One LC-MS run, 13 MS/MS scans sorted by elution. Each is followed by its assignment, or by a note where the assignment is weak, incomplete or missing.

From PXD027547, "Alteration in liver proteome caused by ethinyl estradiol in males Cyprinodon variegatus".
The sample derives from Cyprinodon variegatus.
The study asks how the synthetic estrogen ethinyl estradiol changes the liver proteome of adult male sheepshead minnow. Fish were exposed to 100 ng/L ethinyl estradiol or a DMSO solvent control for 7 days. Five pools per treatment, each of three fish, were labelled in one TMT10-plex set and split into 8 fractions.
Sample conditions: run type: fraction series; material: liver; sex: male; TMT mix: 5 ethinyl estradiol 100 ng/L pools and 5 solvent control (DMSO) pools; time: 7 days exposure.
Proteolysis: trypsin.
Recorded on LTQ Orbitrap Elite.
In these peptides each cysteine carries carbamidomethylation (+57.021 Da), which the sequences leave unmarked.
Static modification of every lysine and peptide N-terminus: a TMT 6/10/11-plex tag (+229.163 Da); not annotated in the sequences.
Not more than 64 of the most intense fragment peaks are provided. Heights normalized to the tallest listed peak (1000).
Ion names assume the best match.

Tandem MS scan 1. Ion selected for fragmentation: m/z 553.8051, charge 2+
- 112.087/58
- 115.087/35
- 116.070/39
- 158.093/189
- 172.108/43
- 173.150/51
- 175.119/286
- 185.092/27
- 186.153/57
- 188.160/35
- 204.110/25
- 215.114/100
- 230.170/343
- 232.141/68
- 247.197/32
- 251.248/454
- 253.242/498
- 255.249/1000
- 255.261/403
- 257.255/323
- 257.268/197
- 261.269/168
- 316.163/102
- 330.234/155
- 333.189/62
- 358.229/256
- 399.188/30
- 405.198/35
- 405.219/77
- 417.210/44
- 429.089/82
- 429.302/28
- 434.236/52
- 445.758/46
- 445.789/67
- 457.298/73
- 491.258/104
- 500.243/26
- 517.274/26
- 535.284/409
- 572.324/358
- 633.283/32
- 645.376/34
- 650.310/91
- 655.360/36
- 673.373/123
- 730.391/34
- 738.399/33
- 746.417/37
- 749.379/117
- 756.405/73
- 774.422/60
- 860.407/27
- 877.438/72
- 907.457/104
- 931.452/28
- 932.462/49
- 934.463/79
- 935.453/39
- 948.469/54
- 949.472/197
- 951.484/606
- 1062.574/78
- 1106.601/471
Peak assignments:
- y1 +R, 175.119
- y2 +G, 232.141
- y3 +T, 333.189
- y4 +T, 434.236
- y5 +T, 535.284
- y6 +D, 650.310
- y7 +V, 749.379
- b1 +Q, 358.229
- b2 +V, 457.298
- b3 +D, 572.324
- b4 +T, 673.373
- b5 +T, 774.422
- y1-NH3, 158.093
- y2-NH3, 215.114
- y3-NH3, 316.163
- y4-NH3, 417.210
- y5-H2O, 517.274
- y6-NH3, 633.283
- b4-H2O, 655.360
- b5-H2O, 756.405
- a1, 330.234
- a2, 429.302
- a4, 645.376
- prec, 1106.601
- imm(R-NH3), 112.087
- whole tag, 230.170
Possible sequences:
1) QVDTTTGR: 0.98
Bond coverage: 7 of 7 | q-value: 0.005

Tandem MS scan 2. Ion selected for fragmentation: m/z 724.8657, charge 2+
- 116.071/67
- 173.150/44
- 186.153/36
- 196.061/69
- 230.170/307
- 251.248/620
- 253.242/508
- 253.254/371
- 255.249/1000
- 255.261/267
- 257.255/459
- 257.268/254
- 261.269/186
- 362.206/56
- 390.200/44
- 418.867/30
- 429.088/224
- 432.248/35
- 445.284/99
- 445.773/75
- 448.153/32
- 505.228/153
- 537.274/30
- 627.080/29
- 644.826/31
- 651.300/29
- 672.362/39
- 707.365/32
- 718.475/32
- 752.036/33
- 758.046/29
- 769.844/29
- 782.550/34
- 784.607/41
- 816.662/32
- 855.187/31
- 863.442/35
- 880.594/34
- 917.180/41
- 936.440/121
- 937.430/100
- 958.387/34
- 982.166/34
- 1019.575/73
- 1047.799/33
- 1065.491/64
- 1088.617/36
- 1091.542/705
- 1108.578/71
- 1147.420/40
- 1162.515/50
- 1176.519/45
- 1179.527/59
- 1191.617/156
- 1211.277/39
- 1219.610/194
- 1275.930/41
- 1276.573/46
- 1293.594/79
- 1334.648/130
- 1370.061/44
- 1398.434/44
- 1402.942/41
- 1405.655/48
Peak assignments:
- y1 +P, 116.071
- b1 +C, 390.200
- b2 +D, 505.228
- b5 +KND, 1091.542
- b6 +Q, 1219.610
- b5-H2O++, 537.274
- a1, 362.206
- a6, 1191.617
- whole tag, 230.170
Possible sequences:
1) CDKNDQNP: 0.65
2) another sequence or form: 0.35

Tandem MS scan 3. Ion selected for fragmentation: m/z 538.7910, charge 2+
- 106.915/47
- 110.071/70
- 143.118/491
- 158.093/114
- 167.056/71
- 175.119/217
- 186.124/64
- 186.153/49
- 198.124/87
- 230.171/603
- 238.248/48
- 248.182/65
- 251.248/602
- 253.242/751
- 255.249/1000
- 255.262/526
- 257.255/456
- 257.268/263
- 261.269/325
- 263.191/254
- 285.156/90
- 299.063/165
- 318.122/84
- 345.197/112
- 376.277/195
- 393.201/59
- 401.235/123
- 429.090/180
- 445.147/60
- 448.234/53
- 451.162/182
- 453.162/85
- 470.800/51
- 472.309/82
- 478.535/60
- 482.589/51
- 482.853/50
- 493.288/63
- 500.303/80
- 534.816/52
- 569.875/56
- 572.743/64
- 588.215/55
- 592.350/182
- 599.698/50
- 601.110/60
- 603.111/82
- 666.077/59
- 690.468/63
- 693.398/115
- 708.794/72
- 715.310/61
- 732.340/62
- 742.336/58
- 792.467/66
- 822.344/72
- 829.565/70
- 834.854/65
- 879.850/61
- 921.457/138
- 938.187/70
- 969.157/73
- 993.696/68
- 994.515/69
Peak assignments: none
Possible sequences: unassigned

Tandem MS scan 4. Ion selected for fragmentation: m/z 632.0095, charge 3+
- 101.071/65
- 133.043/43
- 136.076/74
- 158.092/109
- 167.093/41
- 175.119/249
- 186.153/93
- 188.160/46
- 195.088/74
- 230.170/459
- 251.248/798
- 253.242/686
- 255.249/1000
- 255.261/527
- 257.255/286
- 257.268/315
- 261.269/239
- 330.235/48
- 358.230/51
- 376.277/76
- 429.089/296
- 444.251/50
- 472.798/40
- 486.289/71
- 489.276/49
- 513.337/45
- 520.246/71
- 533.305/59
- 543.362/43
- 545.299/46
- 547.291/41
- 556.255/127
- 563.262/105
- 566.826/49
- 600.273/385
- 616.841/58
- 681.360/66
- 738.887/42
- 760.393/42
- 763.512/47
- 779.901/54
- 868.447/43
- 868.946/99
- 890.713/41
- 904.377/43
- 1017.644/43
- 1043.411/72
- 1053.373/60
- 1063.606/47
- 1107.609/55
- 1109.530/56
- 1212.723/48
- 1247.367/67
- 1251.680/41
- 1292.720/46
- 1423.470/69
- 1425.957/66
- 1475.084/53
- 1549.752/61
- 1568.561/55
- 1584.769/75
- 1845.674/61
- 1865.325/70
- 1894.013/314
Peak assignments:
- y1 +R, 175.119
- y5, 533.305
- b1 +Q, 358.230
- b2 +Q, 486.289
- b6++, 616.841
- b7++ +E, 681.360
- b9++ +TG, 760.393
- y1-NH3, 158.092
- a1, 330.235
- prec, 1894.013
- imm(Q), 101.071
- whole tag, 230.170
Possible sequences:
1) QQKEEMETGTVR: 0.80
2) another sequence or form: 0.20

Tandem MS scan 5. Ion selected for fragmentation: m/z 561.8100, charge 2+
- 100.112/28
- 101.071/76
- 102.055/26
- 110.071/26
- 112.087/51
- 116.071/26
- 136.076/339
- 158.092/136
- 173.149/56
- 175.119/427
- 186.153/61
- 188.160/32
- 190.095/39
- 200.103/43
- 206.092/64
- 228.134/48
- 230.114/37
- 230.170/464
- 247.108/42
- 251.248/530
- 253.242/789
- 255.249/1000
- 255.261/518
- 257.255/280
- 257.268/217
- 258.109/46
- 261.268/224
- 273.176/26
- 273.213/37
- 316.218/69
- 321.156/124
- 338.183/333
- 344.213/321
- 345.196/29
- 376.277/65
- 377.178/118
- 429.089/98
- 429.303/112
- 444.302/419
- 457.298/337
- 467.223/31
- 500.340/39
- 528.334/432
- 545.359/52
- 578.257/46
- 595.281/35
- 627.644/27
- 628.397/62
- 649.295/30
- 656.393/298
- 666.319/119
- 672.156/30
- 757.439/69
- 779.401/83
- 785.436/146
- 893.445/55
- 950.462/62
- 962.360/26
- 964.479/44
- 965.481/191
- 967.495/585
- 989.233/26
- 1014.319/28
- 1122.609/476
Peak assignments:
- y1 +R, 175.119
- y2 +Y, 338.183
- y3 +E, 467.223
- y4 +Q, 595.281
- y5 +A, 666.319
- y6 +L, 779.401
- b1 +N, 344.213
- b2 +L, 457.298
- b3 +A, 528.334
- b4 +Q, 656.393
- b5 +E, 785.436
- y1-NH3, 158.092
- y2-NH3, 321.156
- y4-NH3, 578.257
- y5-NH3, 649.295
- a1, 316.218
- a2, 429.303
- a3, 500.340
- a4, 628.397
- a5, 757.439
- prec, 1122.609
- imm(Q), 101.071
- imm(E), 102.055
- imm(R-NH3), 112.087
- imm(Y), 136.076
- whole tag, 230.170
Possible sequences:
1) NLAQEYR: 0.95
Bond coverage: 6 of 6 | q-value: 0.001 | Taxon: Cyprinodon variegatus

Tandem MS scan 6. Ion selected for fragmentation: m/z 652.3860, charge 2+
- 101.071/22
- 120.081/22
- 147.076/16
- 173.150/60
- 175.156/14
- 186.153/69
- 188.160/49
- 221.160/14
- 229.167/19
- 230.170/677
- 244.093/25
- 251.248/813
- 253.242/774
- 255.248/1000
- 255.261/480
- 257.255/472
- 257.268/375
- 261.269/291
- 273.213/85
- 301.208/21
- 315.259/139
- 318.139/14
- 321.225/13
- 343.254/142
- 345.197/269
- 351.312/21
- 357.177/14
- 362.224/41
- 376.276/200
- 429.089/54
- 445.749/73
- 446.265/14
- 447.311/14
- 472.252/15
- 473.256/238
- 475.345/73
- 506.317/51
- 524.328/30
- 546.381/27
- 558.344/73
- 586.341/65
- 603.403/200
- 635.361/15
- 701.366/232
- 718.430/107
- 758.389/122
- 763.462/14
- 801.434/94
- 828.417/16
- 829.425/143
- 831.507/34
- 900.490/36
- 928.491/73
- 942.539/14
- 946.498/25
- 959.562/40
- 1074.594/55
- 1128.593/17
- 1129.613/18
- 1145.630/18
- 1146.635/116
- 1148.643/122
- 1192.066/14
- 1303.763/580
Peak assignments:
- y1 +K, 376.276
- y2 +V, 475.345
- y3 +A, 546.381
- y4 +G, 603.403
- y5 +D, 718.430
- y6 +I, 831.507
- b1 +D, 345.197
- b2 +Q, 473.256
- b3 +I, 586.341
- b4 +D, 701.366
- b5 +G, 758.389
- b6 +A, 829.425
- b7 +V, 928.491
- y7-NH3, 942.539
- a3, 558.344
- a6, 801.434
- prec, 1303.763
- internal DGA, 244.093
- internal QID, 357.177
- imm(Q), 101.071
- whole tag, 230.170
Possible sequences:
1) DQIDGAVK: 0.98
Bond coverage: 7 of 7 | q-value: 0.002 | Taxon: Cyprinodon variegatus

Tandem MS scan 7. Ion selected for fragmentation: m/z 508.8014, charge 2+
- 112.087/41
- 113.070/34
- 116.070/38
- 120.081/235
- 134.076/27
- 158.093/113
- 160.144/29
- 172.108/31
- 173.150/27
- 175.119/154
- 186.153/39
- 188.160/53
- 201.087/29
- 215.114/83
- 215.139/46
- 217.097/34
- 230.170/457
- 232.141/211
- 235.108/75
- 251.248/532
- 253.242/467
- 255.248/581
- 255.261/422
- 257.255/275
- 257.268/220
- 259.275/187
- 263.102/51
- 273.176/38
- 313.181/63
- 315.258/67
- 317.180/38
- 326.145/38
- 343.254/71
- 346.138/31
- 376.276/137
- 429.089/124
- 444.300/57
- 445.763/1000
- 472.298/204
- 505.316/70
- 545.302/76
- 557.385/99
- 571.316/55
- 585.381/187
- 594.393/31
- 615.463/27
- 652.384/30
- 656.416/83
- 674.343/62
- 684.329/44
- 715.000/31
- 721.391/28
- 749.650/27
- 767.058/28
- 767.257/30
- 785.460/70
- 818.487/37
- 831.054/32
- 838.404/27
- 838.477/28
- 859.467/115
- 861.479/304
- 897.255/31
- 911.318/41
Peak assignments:
- y1 +R, 175.119
- y2 +G, 232.141
- y5 +LAE, 545.302
- y6 +E, 674.343
- b1 +I, 343.254
- b2 +E, 472.298
- b3 +L, 585.381
- b4 +A, 656.416
- b5 +E, 785.460
- y1-NH3, 158.093
- y2-NH3, 215.114
- a1, 315.258
- a2, 444.300
- a3, 557.385
- imm(R-NH3), 112.087
- whole tag, 230.170
Possible sequences:
1) IELAEGR: 0.75
2) another sequence or form: 0.25

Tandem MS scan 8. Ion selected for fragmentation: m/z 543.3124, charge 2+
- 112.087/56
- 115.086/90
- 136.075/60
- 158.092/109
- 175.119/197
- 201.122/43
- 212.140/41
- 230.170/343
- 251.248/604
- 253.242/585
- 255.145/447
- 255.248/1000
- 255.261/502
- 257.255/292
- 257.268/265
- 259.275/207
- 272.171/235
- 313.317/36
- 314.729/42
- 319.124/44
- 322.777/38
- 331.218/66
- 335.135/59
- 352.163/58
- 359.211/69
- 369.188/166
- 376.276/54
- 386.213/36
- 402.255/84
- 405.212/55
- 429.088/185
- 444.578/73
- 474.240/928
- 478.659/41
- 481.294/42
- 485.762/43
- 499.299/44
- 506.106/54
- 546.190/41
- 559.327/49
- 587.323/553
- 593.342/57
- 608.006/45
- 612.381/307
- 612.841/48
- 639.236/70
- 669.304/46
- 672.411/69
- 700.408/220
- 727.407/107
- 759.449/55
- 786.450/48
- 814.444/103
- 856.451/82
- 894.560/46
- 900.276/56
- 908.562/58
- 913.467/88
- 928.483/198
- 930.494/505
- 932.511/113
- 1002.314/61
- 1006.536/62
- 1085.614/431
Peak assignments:
- y1 +R, 175.119
- y2 +P, 272.171
- y3 +N, 386.213
- y4 +L, 499.299
- y5 +I, 612.381
- y6 +D, 727.407
- b1 +E, 359.211
- b2 +D, 474.240
- b3 +I, 587.323
- b4 +L, 700.408
- b5 +N, 814.444
- y1-NH3, 158.092
- y2-NH3, 255.145
- y3-NH3, 369.188
- a1, 331.218
- a3, 559.327
- a4, 672.411
- a5, 786.450
- prec, 1085.614
- imm(R-NH3), 112.087
- whole tag, 230.170
Possible sequences:
1) EDILNPR: 0.90
Bond coverage: 6 of 6 | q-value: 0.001 | Taxon: Cyprinodon variegatus

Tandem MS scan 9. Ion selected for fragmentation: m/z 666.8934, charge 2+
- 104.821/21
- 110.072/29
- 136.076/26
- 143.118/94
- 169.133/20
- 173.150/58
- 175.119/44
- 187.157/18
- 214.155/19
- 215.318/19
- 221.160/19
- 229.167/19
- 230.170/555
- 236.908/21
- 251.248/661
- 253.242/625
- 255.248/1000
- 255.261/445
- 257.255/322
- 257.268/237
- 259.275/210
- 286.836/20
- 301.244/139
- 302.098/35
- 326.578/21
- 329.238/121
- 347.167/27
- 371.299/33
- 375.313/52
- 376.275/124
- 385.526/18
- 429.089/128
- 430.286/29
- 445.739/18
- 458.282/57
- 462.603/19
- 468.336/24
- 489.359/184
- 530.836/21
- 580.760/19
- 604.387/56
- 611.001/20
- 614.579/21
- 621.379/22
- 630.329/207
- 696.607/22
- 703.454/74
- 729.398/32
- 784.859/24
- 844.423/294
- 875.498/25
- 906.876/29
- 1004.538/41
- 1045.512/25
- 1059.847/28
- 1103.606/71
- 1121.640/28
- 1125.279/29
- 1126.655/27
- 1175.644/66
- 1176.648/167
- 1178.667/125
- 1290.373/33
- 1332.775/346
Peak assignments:
- y1 +K, 376.275
- y2 +I, 489.359
- y3 +D, 604.387
- y4 +V, 703.454
- y6 +GD, 875.498
- y7 +E, 1004.538
- b1 +V, 329.238
- b2 +E, 458.282
- b4 +GD, 630.329
- b5 +V, 729.398
- b6 +D, 844.423
- a1, 301.244
- a2, 430.286
- prec, 1332.775
- whole tag, 230.170
Possible sequences:
1) VEGDVDIK: 0.90
Bond coverage: 6 of 7 | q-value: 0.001

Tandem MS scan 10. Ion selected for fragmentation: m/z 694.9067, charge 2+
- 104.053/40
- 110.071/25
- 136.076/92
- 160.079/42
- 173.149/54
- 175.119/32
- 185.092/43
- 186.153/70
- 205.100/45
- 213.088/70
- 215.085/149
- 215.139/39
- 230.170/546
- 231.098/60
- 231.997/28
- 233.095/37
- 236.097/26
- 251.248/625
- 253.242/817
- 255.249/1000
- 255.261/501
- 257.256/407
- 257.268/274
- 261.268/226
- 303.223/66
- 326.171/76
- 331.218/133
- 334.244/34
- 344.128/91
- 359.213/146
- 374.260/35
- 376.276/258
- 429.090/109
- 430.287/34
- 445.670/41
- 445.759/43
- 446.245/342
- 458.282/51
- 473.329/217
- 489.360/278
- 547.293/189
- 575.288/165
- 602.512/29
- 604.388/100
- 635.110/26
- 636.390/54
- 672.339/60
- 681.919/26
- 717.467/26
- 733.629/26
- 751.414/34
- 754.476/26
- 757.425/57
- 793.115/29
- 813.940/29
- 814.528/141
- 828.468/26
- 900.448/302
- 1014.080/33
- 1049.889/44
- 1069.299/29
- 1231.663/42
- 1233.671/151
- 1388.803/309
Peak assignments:
- y1 +K, 376.276
- y2 +I, 489.360
- y3 +D, 604.388
- y4 +I, 717.467
- y5 +P, 814.528
- b1 +T, 331.218
- b2 +D, 446.245
- b3 +E, 575.288
- b4 +P, 672.339
- b6 +ID, 900.448
- a1, 303.223
- a3, 547.293
- prec, 1388.803
- internal PID, 326.171
- whole tag, 230.170
Possible sequences:
1) TDEPIDIK: 0.95
Bond coverage: 7 of 7 | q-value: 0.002 | Taxon: Cyprinodon variegatus

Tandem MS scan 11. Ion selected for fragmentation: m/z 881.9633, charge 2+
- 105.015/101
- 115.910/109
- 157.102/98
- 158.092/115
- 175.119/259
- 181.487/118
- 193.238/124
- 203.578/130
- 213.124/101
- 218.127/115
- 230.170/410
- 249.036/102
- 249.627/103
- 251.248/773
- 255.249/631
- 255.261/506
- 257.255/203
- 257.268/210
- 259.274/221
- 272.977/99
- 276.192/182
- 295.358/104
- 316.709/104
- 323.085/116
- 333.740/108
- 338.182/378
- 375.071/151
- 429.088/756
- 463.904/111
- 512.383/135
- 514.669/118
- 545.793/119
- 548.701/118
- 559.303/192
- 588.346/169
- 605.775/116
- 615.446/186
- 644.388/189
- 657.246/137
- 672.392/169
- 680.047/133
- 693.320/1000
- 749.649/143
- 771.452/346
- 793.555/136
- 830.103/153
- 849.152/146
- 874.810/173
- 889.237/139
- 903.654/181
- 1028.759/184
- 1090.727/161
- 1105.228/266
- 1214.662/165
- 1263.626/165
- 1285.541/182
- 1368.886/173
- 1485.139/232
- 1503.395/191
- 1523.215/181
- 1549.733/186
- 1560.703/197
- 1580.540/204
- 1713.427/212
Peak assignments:
- y1 +R, 175.119
- y2 +Y, 338.182
- y5 +PEE, 693.320
- b4, 559.303
- b5 +L, 672.392
- b6 +V, 771.452
- y1-NH3, 158.092
- a5, 644.388
- whole tag, 230.170
Possible sequences:
1) GQSGLVALDPEEYR: 0.85
2) another sequence or form: 0.15
Bond coverage: 6 of 13 | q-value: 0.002 | Taxon: Cyprinodon variegatus

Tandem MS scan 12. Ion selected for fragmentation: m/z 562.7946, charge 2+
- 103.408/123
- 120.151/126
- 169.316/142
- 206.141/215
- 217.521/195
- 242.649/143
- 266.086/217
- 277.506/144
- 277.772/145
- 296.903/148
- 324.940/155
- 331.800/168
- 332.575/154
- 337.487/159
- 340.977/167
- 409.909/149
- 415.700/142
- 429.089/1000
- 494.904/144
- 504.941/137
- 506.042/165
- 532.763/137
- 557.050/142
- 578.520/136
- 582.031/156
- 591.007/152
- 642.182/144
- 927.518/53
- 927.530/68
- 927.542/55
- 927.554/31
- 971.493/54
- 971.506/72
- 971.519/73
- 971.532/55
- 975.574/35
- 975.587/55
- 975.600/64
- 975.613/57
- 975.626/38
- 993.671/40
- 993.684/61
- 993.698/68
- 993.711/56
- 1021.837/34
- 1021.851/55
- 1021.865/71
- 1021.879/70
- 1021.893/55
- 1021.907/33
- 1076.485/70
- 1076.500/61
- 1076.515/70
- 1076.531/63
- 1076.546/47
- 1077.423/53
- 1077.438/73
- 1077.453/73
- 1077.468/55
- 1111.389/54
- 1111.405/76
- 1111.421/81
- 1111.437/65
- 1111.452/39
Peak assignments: none
Possible sequences: unidentified

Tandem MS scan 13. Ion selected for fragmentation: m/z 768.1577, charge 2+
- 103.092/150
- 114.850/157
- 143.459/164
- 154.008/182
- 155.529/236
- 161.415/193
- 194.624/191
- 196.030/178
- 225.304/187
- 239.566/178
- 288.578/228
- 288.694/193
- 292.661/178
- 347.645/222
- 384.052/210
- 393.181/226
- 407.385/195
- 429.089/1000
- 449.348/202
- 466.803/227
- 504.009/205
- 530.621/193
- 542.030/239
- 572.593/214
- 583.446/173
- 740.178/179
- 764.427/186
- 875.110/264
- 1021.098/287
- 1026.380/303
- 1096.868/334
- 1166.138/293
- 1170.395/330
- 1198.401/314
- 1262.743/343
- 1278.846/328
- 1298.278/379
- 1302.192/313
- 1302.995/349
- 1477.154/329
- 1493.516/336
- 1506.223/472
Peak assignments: none
Possible sequences: unidentified